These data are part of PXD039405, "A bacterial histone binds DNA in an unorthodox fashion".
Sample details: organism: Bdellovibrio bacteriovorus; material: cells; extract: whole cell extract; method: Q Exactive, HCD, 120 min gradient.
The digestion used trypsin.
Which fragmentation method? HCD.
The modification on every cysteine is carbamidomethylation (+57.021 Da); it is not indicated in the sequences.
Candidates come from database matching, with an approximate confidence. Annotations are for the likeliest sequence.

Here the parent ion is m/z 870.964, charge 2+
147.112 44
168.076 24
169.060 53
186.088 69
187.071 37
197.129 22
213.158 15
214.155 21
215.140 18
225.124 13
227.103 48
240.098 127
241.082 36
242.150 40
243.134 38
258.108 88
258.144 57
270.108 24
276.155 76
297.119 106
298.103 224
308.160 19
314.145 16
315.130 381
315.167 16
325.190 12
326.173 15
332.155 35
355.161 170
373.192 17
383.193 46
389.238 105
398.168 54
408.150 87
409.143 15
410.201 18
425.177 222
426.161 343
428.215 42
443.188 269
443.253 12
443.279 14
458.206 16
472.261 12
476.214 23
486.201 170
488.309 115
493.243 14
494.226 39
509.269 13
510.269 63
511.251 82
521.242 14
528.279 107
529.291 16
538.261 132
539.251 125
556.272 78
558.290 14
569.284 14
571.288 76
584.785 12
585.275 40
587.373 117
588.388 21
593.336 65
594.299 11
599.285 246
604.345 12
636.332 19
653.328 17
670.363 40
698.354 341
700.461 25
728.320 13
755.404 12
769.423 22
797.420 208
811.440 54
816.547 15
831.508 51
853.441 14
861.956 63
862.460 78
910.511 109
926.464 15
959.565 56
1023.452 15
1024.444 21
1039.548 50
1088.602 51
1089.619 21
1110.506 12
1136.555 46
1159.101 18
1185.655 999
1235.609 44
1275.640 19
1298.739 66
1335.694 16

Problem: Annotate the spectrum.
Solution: y1 = 147.11 | y2 = 276.16 | y3 = 389.24 | y4 = 488.31 | y5 = 587.37 | y6 = 700.46 | y7 = 831.51 | y8 = 959.57 | y9 = 1088.60 | y10 = 1185.66 | y10(2+) = 593.34 | y11 = 1298.74 | b2 = 186.09 | b3 = 315.13 | b4 = 443.19 | b5 = 556.27 | b6 = 653.33 | y2-H2O = 258.14 | y13-H2O(2+) = 769.42 | b2-H2O = 168.08 | b2-NH3 = 169.06 | b3-H2O = 297.12 | b3-NH3 = 298.10 | b4-H2O = 425.18 | b4-NH3 = 426.16 | b5-H2O = 538.26 | b5-NH3 = 539.25 | b9-H2O = 1023.45 | b9-NH3 = 1024.44 | b11-H2O = 1235.61 | a5 = 528.28 | precursor-H2O(2+) = 861.96 | int GE = 187.07 | int IV = 213.16 | int QI-CO = 214.16 | int LE-CO = 215.14 | int LE-H2O = 225.12 | int PE = 227.10 | int EQ-H2O = 240.10 | int QI = 242.15 | int LE = 243.13 | int EQ = 258.11 | int PEQ = 355.16 | int QMI = 373.19 | int GEQI = 428.22 | int QMIV = 472.26 | int PEQM = 486.20 | int PEQMI = 599.29 | int PEQMIV = 698.35 | precursor-H2O(2+) isotope = 862.46

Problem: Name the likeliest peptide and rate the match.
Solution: QGEQIPEQMIVVLEK
Estimated confidence: firm, 99%

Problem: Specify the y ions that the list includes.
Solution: y1, y2, y3, y4, y5, y6, y7, y8, y9, y10 and y11.

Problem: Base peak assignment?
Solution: m/z 1185.655 is y10: the last 10 residues (PEQMIVVLEK), charge 1+.